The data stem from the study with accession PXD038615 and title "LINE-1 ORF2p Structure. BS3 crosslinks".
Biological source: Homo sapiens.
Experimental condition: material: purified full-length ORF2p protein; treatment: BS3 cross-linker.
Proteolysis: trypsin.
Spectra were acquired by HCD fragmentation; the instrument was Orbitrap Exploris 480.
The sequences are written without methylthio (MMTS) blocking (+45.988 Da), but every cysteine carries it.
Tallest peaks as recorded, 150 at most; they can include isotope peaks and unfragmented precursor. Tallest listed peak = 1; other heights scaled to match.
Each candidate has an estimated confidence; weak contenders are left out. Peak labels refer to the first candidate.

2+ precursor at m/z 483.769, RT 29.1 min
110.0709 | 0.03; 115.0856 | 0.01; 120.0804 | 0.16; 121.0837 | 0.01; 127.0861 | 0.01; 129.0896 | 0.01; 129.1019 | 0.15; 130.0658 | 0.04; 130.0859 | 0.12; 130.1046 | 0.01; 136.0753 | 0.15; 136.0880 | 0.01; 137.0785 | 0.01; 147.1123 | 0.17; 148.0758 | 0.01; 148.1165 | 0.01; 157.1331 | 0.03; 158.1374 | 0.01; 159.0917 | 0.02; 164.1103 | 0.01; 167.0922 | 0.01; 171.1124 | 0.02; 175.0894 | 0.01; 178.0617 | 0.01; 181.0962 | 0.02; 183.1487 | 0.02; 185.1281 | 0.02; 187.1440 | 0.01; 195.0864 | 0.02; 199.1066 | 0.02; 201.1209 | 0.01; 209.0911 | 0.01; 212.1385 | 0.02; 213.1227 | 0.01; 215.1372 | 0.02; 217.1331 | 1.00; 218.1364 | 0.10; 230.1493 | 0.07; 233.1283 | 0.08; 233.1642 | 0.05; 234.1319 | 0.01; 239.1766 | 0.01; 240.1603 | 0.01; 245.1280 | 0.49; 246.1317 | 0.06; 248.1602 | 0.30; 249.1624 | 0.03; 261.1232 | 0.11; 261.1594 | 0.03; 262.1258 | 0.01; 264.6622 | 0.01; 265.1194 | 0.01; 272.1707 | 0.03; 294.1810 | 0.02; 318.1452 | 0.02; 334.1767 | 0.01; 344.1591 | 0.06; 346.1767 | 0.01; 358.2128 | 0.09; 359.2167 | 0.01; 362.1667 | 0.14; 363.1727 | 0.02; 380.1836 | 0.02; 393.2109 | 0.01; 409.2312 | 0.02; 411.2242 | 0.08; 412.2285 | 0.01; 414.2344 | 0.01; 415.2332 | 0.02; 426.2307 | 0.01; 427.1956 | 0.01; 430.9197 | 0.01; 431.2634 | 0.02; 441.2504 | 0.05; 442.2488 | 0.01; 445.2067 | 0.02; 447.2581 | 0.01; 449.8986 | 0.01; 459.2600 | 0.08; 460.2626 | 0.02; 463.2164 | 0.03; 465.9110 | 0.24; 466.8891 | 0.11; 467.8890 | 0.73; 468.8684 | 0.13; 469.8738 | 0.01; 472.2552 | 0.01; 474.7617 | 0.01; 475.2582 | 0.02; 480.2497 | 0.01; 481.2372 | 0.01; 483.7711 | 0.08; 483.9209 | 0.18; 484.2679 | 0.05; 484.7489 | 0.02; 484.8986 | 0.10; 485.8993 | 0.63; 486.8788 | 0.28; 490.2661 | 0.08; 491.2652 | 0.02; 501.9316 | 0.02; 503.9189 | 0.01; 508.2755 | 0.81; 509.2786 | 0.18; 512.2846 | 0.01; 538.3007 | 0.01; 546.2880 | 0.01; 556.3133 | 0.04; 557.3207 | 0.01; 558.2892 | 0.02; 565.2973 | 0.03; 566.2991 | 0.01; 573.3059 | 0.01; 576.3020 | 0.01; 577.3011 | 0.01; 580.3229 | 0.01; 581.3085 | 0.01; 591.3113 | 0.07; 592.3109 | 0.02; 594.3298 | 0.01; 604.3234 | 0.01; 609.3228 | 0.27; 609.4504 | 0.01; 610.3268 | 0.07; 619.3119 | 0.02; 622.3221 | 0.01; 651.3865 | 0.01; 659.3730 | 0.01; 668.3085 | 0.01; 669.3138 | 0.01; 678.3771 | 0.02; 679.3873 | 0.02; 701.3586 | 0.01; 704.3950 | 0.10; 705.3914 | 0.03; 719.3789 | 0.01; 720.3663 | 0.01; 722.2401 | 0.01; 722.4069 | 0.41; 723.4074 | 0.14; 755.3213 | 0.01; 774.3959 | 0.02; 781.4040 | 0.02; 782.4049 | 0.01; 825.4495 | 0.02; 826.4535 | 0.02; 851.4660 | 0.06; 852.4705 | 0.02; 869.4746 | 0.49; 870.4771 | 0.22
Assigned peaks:
| m/z | ion |
|---|---|
| 217.1331 | a2 |
| 508.2755 | y4 |
| 869.4746 | y7 |
| 245.1280 | b2 |
| 722.4069 | y6 |
| 248.1602 | y2 |
| 609.3228 | y5 |
| 870.4771 | y7+i |
| 509.2786 | y4+i |
| 147.1123 | y1 |
| 120.0804 | imm(F) |
| 129.1019 | y1-H2O |
| 136.0753 | imm(Y) |
| 723.4074 | y6+i |
| 130.0859 | y1-NH3 |
| 261.1232 | internal-PY |
| 704.3950 | y6-H2O |
| 218.1364 | a2+i |
| 358.2128 | b3 |
| 233.1283 | internal-PY-CO |
| 459.2600 | b4 |
| 483.7711 | precursor²⁺ |
| 411.2242 | y3 |
| 490.2661 | y4-H2O |
| 610.3268 | y5+i |
| 591.3113 | y5-H2O |
| 230.1493 | y2-H2O |
| 851.4660 | y7-H2O |
| 246.1317 | b2+i |
| 441.2504 | b4-H2O |
| 233.1642 | internal-FL-CO |
| 556.3133 | b5 |
| 261.1594 | internal-FL |
| 463.2164 | internal-TPYT |
| 249.1624 | y2+i |
| 215.1372 | internal-LT |
| 852.4705 | y7-H2O+i |
| 171.1124 | internal-TP-CO |
| 460.2626 | b4+i |
| 592.3109 | y5-H2O+i |
| 475.2582 | precursor-NH3²⁺ |
| 199.1066 | internal-TP |
| 491.2652 | y4-H2O+i |
| 431.2634 | a4 |
| 181.0962 | internal-TP-H2O |
| 359.2167 | b3+i |
| 265.1194 | internal-YT |
| 719.3789 | b6 |
| 393.2109 | y3-H2O |
| 701.3586 | b6-H2O |
| 187.1440 | internal-LT-CO |
| 538.3007 | b5-H2O |
| 137.0785 | imm(Y)+i |
| 262.1258 | internal-PY+i |
| 121.0837 | imm(F)+i |
| 412.2285 | y3+i |
| 474.7617 | precursor-H2O²⁺ |
| 234.1319 | internal-PY-CO+i |
| 130.1046 | y1-H2O+i |
| 148.1165 | y1+i |
| 557.3207 | b5+i |
Ranking: {"PFLTPYTK": "99%"}
Modifications: none | Calculated mass: 965.5222 Da | Share of listed intensity explained: 65% | Species: Homo sapiens | Order not fixed by the main ion series: none